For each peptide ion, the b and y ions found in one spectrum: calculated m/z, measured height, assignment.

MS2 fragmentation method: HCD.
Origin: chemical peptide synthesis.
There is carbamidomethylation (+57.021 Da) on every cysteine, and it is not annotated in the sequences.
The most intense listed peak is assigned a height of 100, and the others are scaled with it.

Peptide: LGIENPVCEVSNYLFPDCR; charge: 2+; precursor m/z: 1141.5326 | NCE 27
175.119(4.0) [y1] 335.150(30.3) [y2] 450.177(4.2) [y3] 547.229(100.0) [y4] 694.298(43.3) [y5] 807.382(23.4) [y6] 970.445(13.9) [y7] 1084.488(18.7) [y8]
1111.545(3.6) [b10] 1198.577(5.8) [b11] 1312.620(12.3) [b12] 1588.768(4.3) [b14] 1735.836(4.6) [b15]

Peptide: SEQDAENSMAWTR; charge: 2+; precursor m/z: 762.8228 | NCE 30
175.119(25.5) [y1] 217.082(38.8) [b2] 276.167(36.9) [y2] 345.140(7.8) [b3] 460.167(11.6) [b4] 462.246(42.4) [y3] 533.283(43.7) [y4] 664.324(33.6) [y5]
751.356(38.8) [y6] 865.398(100.0) [y7] 994.441(81.2) [y8] 1065.478(75.4) [y9] 1180.505(72.3) [y10] 1308.564(21.0) [y11]

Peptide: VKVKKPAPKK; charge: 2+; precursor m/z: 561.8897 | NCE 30
147.113(70.8) [y1] 228.171(100.0) [b2] 372.261(24.8) [y3] 448.308(30.0) [y8++] 488.837(96.1) [b9++] 512.355(60.4) [y9++] 540.350(74.1) [y5] 583.429(39.0) [b5]
668.445(53.1) [y6] 680.482(26.8) [b6] 796.540(77.5) [y7] 895.609(82.7) [y8]

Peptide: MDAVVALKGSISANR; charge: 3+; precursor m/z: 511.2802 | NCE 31
175.119(8.2) [y1] 247.075(50.8) [b2] 318.112(44.1) [b3] 360.199(5.2) [y3] 416.735(28.1) [y8++] 417.180(5.7) [b4] 447.231(19.4) [y4] 473.277(18.7) [y9++]
508.796(38.1) [y10++] 558.330(87.9) [y11++] 560.315(7.7) [y5] 607.864(27.9) [y12++] 643.383(62.2) [y13++] 647.347(13.4) [y6] 700.896(84.9) [y14++] 704.369(100.0) [y7]
832.464(43.7) [y8] 945.548(20.0) [y9] 1016.585(20.4) [y10] 1115.653(8.9) [y11]

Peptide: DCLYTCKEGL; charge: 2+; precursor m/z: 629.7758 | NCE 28
132.102(9.2) [y1] 189.123(11.8) [y2] 276.065(100.0) [b2] 318.166(1.2) [y3] 389.149(41.8) [b3] 435.705(1.3) [y7++] 446.261(19.1) [y4] 492.247(1.3) [y8++]
535.718(1.6) [b8++] 552.212(5.2) [b4] 564.228(1.3) [b9++] 572.262(1.3) [y9++] 606.292(23.2) [y5] 653.260(2.5) [b5] 707.339(52.3) [y6] 813.291(1.0) [b6]
870.403(58.5) [y7] 941.386(0.6) [b7] 983.487(25.3) [y8] 1070.428(6.4) [b8] 1127.450(3.5) [b9]

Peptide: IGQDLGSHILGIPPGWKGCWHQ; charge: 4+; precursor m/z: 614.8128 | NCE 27
147.076(5.6) [y1] 171.113(14.9) [b2] 284.135(3.4) [y2] 299.171(5.7) [b3] 404.701(3.5) [b8++] 408.185(1.4) [y6++] 414.198(4.8) [b4] 418.194(6.6) [y10+++]
461.243(2.0) [b9++] 546.296(4.9) [b11++] 578.261(4.4) [y9++] 595.972(1.4) [y15+++] 624.982(1.7) [y16+++] 626.788(91.3) [y10++] 643.990(11.8) [y17+++] 681.684(15.0) [y18+++]
683.330(3.5) [y11++] 687.267(7.9) [y5] 711.840(9.3) [y12++] 720.027(28.1) [y19+++] 762.713(18.3) [y20+++] 768.382(21.8) [y13++] 781.720(100.0) [y21+++] 808.395(11.1) [b8]
824.924(4.0) [y14++] 893.454(1.6) [y15++] 921.479(5.3) [b9] 1034.563(1.9) [b10] 1091.584(17.9) [b11] 1155.515(7.1) [y9] 1204.668(2.0) [b12] 1252.568(6.1) [y10]

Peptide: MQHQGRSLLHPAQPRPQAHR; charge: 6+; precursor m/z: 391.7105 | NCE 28
156.593(2.8) [y2++] 175.119(23.8) [y1] 260.106(6.7) [b2] 304.667(5.2) [y5++] 312.178(9.9) [y2] 383.215(10.7) [y3] 386.548(100.0) [y10+++] 396.873(4.5) [b10+++]
413.193(7.9) [b7++] 431.244(80.6) [y7++] 432.234(8.4) [y11+++] 469.735(16.1) [b8++] 495.273(57.7) [y8++] 511.274(6.5) [y4] 526.277(11.6) [b9++] 530.792(88.5) [y9++]
579.318(39.0) [y10++] 594.806(4.7) [b10++] 608.326(11.7) [y5] 938.463(3.5) [b8] 1051.547(6.5) [b9]

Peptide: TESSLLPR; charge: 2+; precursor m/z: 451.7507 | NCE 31
175.119(3.3) [y1] 231.098(29.1) [b2] 272.172(14.4) [y2] 318.130(2.6) [b3] 385.256(10.6) [y3] 498.340(10.8) [y4] 585.372(17.3) [y5] 672.404(100.0) [y6]
801.446(6.1) [y7]

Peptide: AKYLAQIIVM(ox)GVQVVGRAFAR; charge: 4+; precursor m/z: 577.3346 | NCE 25
200.139(2.8) [b2] 338.195(2.0) [b6++] 394.737(8.0) [b7++] 436.240(10.9) [y12+++] 438.264(2.4) [y8++] 451.279(6.7) [b8++] 469.263(28.1) [y13+++] 476.287(2.7) [b4]
500.813(1.7) [b9++] 502.293(8.2) [y9++] 506.957(10.6) [y14+++] 544.652(2.2) [y15+++] 547.324(2.3) [b5] 551.828(3.0) [y10++] 580.338(45.1) [y11++] 653.856(74.4) [y12++]
675.382(14.7) [b6] 703.390(100.0) [y13++] 759.932(28.6) [y14++] 788.466(40.4) [b7] 816.474(11.2) [y15++] 901.551(12.3) [b8] 1000.619(2.1) [b9]

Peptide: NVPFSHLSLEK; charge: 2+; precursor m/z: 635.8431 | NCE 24
147.113(1.3) [y1] 214.119(13.2) [b2] 276.155(0.6) [y2] 311.171(0.6) [b3] 389.239(0.3) [y3] 407.227(0.2) [y7++] 476.271(1.0) [y4] 480.761(0.6) [y8++]
498.269(0.1) [b9++] 529.287(100.0) [y9++] 545.272(0.1) [b5] 578.822(2.4) [y10++] 589.356(0.9) [y5] 726.414(0.8) [y6] 795.415(0.4) [b7] 813.446(2.7) [y7]
882.447(0.1) [b8] 960.515(1.7) [y8] 995.531(0.3) [b9] 1057.568(36.6) [y9] 1124.573(0.6) [b10]

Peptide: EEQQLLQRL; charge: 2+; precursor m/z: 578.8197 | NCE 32
132.102(1.5) [y1] 259.092(7.6) [b2] 265.176(0.8) [y4++] 288.203(30.2) [y2] 321.719(1.0) [y5++] 385.748(0.3) [y6++] 387.151(5.6) [b3] 416.262(64.5) [y3]
449.777(1.0) [y7++] 515.210(4.6) [b4] 529.346(100.0) [y4] 628.294(3.2) [b5] 642.430(65.7) [y5] 741.378(0.6) [b6] 770.488(47.7) [y6] 898.547(23.4) [y7]
1027.589(1.3) [y8]

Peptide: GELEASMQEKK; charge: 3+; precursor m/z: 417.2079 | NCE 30
147.113(32.3) [y1] 187.071(77.3) [b2] 275.208(39.0) [y2] 300.155(3.4) [b3] 332.178(14.1) [y5++] 375.694(24.9) [y6++] 404.250(15.5) [y3] 411.213(55.1) [y7++]
475.734(25.2) [y8++] 532.309(25.6) [y4] 663.349(32.3) [y5] 750.381(53.9) [y6] 821.419(100.0) [y7] 950.461(31.5) [y8]